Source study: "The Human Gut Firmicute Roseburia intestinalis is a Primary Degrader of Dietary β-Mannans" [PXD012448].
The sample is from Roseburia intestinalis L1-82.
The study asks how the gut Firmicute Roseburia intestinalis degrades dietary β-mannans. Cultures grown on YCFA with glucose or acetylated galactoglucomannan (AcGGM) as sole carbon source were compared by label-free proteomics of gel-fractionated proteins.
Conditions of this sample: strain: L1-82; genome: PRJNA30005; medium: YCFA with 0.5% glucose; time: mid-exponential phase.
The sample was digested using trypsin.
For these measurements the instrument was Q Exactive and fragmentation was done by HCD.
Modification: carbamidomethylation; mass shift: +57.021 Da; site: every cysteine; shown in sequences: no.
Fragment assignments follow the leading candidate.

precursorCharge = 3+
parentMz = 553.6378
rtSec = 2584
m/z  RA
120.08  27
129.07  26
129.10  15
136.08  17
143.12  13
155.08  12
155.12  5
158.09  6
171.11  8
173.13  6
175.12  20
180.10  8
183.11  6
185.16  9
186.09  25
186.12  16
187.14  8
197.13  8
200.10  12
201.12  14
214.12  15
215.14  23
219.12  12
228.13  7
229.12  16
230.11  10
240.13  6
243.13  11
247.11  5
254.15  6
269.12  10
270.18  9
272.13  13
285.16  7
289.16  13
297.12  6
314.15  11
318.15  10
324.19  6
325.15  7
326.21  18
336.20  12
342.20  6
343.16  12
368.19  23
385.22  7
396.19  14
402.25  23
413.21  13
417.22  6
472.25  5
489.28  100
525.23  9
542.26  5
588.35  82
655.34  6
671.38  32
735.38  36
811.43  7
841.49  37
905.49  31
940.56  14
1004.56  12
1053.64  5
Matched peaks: b2+ at 129.07, int GL-CO at 143.12, y1-NH3+ at 158.09, int GL at 171.11, int SL-CO at 173.13, y1+ at 175.12, int SL-H2O at 183.11, int AN at 186.09, int NV-CO at 186.12, b3+ at 200.10, int SL at 201.12, int NV at 214.12, int EI-CO at 215.14, int M(ox)V-CO at 219.12, int LN at 228.13, int VE at 229.12, int EI at 243.13, int M(ox)V at 247.11, int IVG at 270.18, y2-NH3+ at 272.13, int ANV at 285.16, y2+ at 289.16, b4-NH3+ at 297.12, b4+ at 314.15, int GLM(ox) at 318.15, int VEI-H2O at 324.19, int NVE-H2O at 325.15, y6-CH4SO++ at 336.20, int VEI at 342.20, int NVE at 343.16, y6++ at 368.19, y3-NH3+ at 385.22, b5-NH3+ at 396.19, y3+ at 402.25, b5+ at 413.21, int VGLM(ox) at 417.22, y4-NH3+ at 472.25, y4+ at 489.28, b6-NH3+ at 525.23, b6+ at 542.26, y5+ at 588.35, b7+ at 655.34, y6-CH4SO+ at 671.38, y6+ at 735.38, b9+ at 811.43, y8-CH4SO+ at 841.49, y8+ at 905.49, y9-CH4SO+ at 940.56, y9+ at 1004.56, y10-CH4SO+ at 1053.64
Assignment: GAANVEIVGLM(ox)VSLNR
Probability correct: 0.99
Other contenders: -
Modifications: oxidation on M11 | Chemical formula: C70H123N21O23S | Calculated mass: 1657.8821 Da | Backbone bonds with an ion: 14 of 15 | Order not fixed by the main ion series: G1-A2